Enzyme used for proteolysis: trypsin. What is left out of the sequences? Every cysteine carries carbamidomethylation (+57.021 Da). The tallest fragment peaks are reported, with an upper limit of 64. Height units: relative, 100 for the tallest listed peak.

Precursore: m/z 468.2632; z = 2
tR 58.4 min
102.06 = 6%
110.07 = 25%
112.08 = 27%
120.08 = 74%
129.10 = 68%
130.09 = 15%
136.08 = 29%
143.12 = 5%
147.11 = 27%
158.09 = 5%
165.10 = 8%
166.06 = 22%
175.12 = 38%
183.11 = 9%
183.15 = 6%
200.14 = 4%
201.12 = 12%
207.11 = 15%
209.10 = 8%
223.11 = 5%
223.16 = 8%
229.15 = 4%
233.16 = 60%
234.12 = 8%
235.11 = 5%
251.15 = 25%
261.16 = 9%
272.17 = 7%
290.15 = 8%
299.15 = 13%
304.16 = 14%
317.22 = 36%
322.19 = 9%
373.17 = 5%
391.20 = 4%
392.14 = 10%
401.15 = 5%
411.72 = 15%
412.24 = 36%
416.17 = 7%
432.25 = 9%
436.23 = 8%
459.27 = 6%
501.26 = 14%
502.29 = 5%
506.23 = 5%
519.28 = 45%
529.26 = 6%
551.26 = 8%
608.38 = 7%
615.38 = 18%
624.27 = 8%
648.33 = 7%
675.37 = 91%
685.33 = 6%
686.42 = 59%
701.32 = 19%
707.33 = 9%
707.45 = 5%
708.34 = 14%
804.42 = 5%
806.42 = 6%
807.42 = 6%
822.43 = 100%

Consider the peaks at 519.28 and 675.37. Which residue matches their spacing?
The residue mass of lysine (K) with formylation is 156.09, which matches the gap of 156.09.

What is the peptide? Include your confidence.
#1 IFK(fo)SDGLK (high)

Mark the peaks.
147.11 y_1; 317.22 y_3; 432.25 y_4; 519.28 y_5; 675.37 y_6; 822.43 y_7; 411.72 y_7(2+); 261.16 b_2; 129.10 y_1-18; 130.09 y_1-17; 501.26 y_5-18; 804.42 y_7-18; 233.16 a_2; 304.16 FK(fo) internal; 373.17 SDGL internal; 391.20 FK(fo)S internal; 416.17 K(fo)SDG internal; 120.08 imm(F)

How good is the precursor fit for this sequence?
The calculated m/z comes out at 468.2635, for an error of -0.6 ppm.